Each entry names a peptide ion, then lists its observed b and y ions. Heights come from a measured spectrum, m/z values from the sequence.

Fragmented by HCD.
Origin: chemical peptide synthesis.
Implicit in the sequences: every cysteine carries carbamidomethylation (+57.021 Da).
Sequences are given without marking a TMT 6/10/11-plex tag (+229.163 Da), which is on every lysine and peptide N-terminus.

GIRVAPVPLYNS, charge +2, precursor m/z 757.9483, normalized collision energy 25
220.093 190 y2
287.192 20 b1
383.156 220 y3
400.276 20 b2
412.271 20 b6++
461.805 210 b7++
510.332 270 b8++
556.377 20 b3
566.874 649 b9++
593.293 719 y5
648.406 999 b10++
655.445 30 b4
705.427 979 b11++
726.482 120 b5
789.414 60 y7
860.451 10 y8
922.604 569 b7
1132.740 170 b9
1295.804 80 b10

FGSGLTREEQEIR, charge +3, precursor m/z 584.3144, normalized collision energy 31
175.119 709 y1
288.203 999 y2
377.239 70 b1
417.246 50 y3
434.260 40 b2
474.777 80 b7++
480.249 20 y7++
521.292 70 b3
530.773 40 y8++
539.298 50 b8++
545.304 160 y4
587.315 10 y9++

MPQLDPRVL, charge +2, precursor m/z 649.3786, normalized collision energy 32
361.211 140 b1
484.324 999 y4
534.297 10 b7++
699.406 10 b4
814.433 549 b5
937.547 30 y8

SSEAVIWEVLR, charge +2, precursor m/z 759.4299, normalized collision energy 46
175.119 709 y1
288.203 90 y2
317.202 160 b1
387.271 210 y3
404.234 90 b2
516.314 50 y4
533.277 470 b3
604.314 939 b4
702.393 130 y5
703.382 999 b5
815.477 80 y6
816.466 460 b6
914.546 30 y7
985.583 100 y8
1002.546 70 b7
1114.625 10 y9
1131.588 30 b8
1201.658 40 y10

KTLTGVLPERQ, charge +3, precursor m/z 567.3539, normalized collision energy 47
147.076 170 y1
294.218 180 b1++
303.178 230 y2
344.742 250 b2++
401.284 200 b3++
432.220 40 y3
451.807 300 b4++
480.318 999 b5++
529.273 240 y4
529.852 360 b6++
586.394 100 b7++
587.428 100 b1
642.357 80 y5
688.476 60 b2
699.442 40 b9++
741.425 20 y6
798.447 90 y7
899.495 90 y8
902.608 70 b4
959.629 160 b5
1012.579 40 y9
1058.697 50 b6
1113.626 60 y10

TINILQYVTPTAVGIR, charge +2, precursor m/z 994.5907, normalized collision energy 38
175.119 310 y1
288.203 30 y2
331.218 729 b1
345.224 70 y3
444.302 410 b2
515.330 60 y5
558.345 999 b3
616.378 20 y6
671.429 619 b4
713.430 290 y7
784.513 350 b5
814.478 210 y8
912.572 410 b6
913.547 320 y9
1075.635 180 b7
1076.610 310 y10
1174.703 140 b8
1204.668 230 y11
1275.751 100 b9
1317.753 330 y12
1430.837 80 y13
1544.889 160 b12
1657.964 70 y15

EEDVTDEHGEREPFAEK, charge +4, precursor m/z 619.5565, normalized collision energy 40
359.213 80 b1
376.276 240 y1
410.742 20 y5++
476.919 130 y10+++
488.255 120 b2
505.318 230 y2
509.569 20 b11+++
552.583 20 b12+++
553.314 70 y7++
576.355 260 y3
584.934 30 b13+++
592.767 30 b8++
603.282 999 b3
617.835 50 y8++
621.278 20 b9++
646.346 579 y9++
685.799 20 b10++
702.351 230 b4
714.875 220 y10++
723.424 80 y4
763.850 20 b11++
779.397 100 y11++
803.398 60 b5
820.477 170 y5
828.371 40 b12++
836.910 110 y12++
887.434 60 y13++
918.425 450 b6
936.968 30 y14++
949.519 40 y6
985.950 10 b15++
1047.468 150 b7
1050.471 10 b16++